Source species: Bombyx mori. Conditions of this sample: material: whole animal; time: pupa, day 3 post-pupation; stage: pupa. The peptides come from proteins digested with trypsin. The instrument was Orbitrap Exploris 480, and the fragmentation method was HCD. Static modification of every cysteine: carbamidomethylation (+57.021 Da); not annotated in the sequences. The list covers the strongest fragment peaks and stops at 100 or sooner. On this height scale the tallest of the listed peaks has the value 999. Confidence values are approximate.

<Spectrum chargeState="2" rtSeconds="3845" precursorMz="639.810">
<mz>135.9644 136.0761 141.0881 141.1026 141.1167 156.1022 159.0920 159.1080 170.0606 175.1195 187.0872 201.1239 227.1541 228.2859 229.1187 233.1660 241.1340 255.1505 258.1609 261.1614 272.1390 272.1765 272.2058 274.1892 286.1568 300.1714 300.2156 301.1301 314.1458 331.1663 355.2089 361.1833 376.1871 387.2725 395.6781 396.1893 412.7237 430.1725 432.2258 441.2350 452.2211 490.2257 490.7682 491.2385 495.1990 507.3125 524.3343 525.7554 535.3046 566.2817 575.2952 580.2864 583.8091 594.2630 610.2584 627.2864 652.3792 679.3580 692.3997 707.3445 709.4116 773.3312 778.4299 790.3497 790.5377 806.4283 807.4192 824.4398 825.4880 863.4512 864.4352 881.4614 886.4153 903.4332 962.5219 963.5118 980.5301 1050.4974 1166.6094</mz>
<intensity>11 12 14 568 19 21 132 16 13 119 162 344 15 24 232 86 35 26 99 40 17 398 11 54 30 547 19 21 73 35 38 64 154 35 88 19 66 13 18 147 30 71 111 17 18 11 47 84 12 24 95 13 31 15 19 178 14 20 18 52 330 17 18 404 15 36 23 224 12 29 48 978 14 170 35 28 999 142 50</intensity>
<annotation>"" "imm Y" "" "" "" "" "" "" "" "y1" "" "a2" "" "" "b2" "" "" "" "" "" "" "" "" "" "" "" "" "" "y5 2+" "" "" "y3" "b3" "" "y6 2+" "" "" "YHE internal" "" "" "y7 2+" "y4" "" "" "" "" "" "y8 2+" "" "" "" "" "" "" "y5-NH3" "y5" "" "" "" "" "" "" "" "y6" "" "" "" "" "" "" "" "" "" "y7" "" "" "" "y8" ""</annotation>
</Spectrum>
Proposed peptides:
  DIFIYHEGER	0.99
Monoisotopic mass: 1277.6041 Da | Bond coverage: 7 of 9 | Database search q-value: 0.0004 | From protein: Arylphorin (733005, Q1HPP4) | Residues: 674-683 | Residues the ladder does not order: D1-I2, G8-E9
Likely also present: LWVGNGEHIVR (2+), giving y2 274.1892, b2 300.1714, y3 387.2725, y4 524.3343, y7 824.4398, y8 881.4614, y9 980.5301, y10 1166.6094